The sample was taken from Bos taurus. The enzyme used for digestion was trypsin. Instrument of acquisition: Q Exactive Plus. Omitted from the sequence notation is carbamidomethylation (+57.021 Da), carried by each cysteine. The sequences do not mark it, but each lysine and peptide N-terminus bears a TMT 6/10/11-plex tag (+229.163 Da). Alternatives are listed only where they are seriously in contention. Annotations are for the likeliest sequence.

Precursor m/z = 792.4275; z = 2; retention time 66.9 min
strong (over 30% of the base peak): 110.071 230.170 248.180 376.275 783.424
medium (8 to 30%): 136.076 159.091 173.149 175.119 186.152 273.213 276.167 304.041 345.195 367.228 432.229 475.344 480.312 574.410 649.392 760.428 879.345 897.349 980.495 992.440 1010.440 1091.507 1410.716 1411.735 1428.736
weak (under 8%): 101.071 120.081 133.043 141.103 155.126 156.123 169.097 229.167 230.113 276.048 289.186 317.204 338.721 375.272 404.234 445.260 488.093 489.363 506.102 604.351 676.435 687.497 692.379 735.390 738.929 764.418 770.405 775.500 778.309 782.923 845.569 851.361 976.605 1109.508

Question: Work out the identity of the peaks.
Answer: y1 +K = 376.275, y2 +V = 475.344, y3 +V = 574.410, y4 +L = 687.497, y6 +GT = 845.569, b1 +D = 345.195, b2 +S = 432.229, b6 = 897.349, b7 +L = 1010.440, b8 +V = 1109.508, b5-18 = 778.309, b6-18 = 879.345, b7-18 = 992.440, b8-18 = 1091.507, a1 = 317.204, a2 = 404.234, precursor-64^2 = 760.428, precursor-18^2 = 783.424, imm(C(cam)) = 133.043, whole tag = 230.170

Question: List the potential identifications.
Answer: DSCM[Oxidation]GTLVVK, 0.99